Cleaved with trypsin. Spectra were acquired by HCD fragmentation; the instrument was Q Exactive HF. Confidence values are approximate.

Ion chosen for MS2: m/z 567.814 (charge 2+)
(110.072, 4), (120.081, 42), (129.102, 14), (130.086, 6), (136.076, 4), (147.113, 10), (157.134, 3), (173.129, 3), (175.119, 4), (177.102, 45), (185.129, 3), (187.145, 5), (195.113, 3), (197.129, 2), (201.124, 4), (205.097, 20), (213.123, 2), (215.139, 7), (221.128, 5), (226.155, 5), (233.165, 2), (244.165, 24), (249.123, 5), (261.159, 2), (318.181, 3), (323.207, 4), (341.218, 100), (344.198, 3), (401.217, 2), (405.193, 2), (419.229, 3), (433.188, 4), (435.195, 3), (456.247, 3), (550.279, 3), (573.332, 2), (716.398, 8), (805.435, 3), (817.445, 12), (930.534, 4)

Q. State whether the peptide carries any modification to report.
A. No, none to report.

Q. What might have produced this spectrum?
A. GFLTFLDPPK - 0.99

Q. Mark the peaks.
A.
- 120.081: imm(F)
- 129.102: y1-H2O
- 130.086: y1-NH3
- 147.113: y1
- 177.102: a2
- 187.145: int LT-CO
- 195.113: int PP
- 197.129: int LT-H2O
- 205.097: b2
- 215.139: int LT
- 221.128: int TF-CO
- 226.155: y2-H2O
- 233.165: int FL-CO
- 244.165: y2
- 249.123: int TF
- 261.159: int FL
- 318.181: b3
- 323.207: y3-H2O
- 341.218: y3
- 401.217: b4-H2O
- 419.229: b4
- 456.247: y4
- 716.398: y6
- 817.445: y7
- 930.534: y8

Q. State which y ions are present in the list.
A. y1, y2, y3, y4, y6, y7 and y8.